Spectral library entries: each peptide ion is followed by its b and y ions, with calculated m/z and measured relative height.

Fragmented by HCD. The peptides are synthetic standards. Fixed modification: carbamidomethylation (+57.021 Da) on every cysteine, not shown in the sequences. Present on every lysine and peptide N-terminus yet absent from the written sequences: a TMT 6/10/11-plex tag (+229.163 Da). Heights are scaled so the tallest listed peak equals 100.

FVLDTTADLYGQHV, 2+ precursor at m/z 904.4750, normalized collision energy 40
{255.15, 100} "y2"
{377.24, 79} "b1"
{440.23, 11} "y4"
{476.31, 71} "b2"
{589.39, 37} "b3"
{603.29, 6} "y5"
{704.42, 87} "b4"
{716.36, 5} "y13++"
{805.47, 26} "b5"
{906.51, 17} "b6"
{977.55, 9} "b7"
{1092.58, 88} "b8"
{1205.66, 11} "b9"

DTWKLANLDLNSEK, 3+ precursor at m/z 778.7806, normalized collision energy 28
{345.20, 13} "b1"
{376.28, 13} "y1"
{495.29, 13} "b4++"
{551.84, 20} "b5++"
{587.36, 20} "b6++"
{592.35, 13} "y3"
{644.38, 27} "b7++"
{700.92, 20} "b8++"
{706.39, 20} "y4"
{758.43, 100} "b9++"
{814.97, 20} "b10++"
{819.48, 27} "y5"
{872.00, 13} "b11++"
{934.50, 13} "y6"
{995.57, 7} "y13++"

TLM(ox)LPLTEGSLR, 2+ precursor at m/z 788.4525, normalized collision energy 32
{175.12, 59} "y1"
{288.20, 9} "y2"
{331.22, 76} "b1"
{375.24, 3} "y3"
{432.26, 80} "y4"
{436.75, 2} "y8++"
{444.30, 56} "b2"
{561.30, 10} "y5"
{591.34, 41} "b3"
{662.35, 9} "y6"
{704.42, 49} "b4"
{775.43, 6} "y7"
{872.48, 100} "y8"
{914.56, 12} "b6"
{985.57, 28} "y9"
{1015.61, 7} "b7"
{1132.60, 10} "y10"
{1144.65, 11} "b8"
{1201.67, 3} "b9"
{1245.69, 10} "y11"
{1288.70, 4} "b10"
{1401.79, 5} "b11"

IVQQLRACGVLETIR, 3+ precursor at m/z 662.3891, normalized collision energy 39
{175.12, 100} "y1"
{288.20, 10} "y2"
{343.25, 41} "b1"
{389.25, 37} "y3"
{442.32, 45} "b2"
{484.32, 10} "b6++"
{518.29, 10} "y4"
{570.38, 31} "b3"
{587.82, 4} "y10++"
{599.85, 4} "b8++"
{628.36, 16} "b9++"
{631.38, 16} "y5"
{644.36, 4} "y11++"
{677.89, 35} "b10++"
{698.44, 27} "b4"
{708.39, 4} "y12++"
{730.45, 4} "y6"
{734.44, 20} "b11++"
{772.42, 6} "y13++"
{787.47, 18} "y7"
{798.96, 29} "b12++"
{811.52, 6} "b5"
{821.96, 16} "y14++"
{849.48, 10} "b13++"
{906.02, 8} "b14++"
{947.50, 12} "y8"
{1018.53, 20} "y9"

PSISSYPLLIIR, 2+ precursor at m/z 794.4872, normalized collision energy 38
{175.12, 85} "y1"
{288.20, 13} "y2"
{327.22, 3} "b1"
{401.29, 11} "y3"
{414.26, 54} "b2"
{514.37, 8} "y4"
{527.34, 36} "b3"
{614.37, 26} "b4"
{627.46, 3} "y5"
{701.40, 44} "b5"
{724.51, 30} "y6"
{864.47, 100} "b6"
{887.57, 16} "y7"
{961.52, 5} "b7"
{974.60, 22} "y8"
{1061.64, 56} "y9"
{1074.60, 50} "b8"
{1174.72, 17} "y10"
{1187.69, 27} "b9"
{1261.75, 24} "y11"
{1300.77, 14} "b10"
{1413.86, 14} "b11"

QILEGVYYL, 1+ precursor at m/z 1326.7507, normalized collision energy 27
{358.23, 18} "b1"
{471.31, 29} "b2"
{584.40, 35} "b3"
{713.44, 54} "b4"
{770.46, 35} "b5"
{856.45, 2} "y7"
{869.53, 100} "b6"
{969.53, 1} "y8"
{1032.59, 71} "b7"
{1195.66, 49} "b8"

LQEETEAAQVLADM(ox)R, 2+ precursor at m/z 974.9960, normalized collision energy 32
{175.12, 20} "y1"
{322.15, 100} "y2"
{343.25, 54} "b1"
{437.18, 6} "y3"
{471.31, 36} "b2"
{508.22, 6} "y4"
{600.36, 31} "b3"
{621.30, 6} "y5"
{720.37, 4} "y6"
{729.40, 36} "b4"
{830.45, 19} "b5"
{848.43, 4} "y7"
{919.47, 4} "y8"
{959.49, 43} "b6"
{990.50, 10} "y9"
{1030.53, 37} "b7"
{1101.56, 39} "b8"
{1119.55, 6} "y10"
{1220.59, 10} "y11"
{1229.62, 43} "b9"
{1328.69, 36} "b10"
{1349.64, 7} "y12"
{1441.77, 23} "b11"
{1478.68, 7} "y13"
{1512.81, 11} "b12"
{1606.74, 9} "y14"
{1627.84, 71} "b13"

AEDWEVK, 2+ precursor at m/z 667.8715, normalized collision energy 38
{301.21, 35} "b1"
{376.28, 68} "y1"
{430.25, 28} "b2"
{475.34, 40} "y2"
{545.28, 100} "b3"
{604.39, 16} "y3"
{731.36, 14} "b4"
{790.47, 31} "y4"
{860.40, 35} "b5"
{905.49, 7} "y5"
{959.47, 11} "b6"
{1034.54, 6} "y6"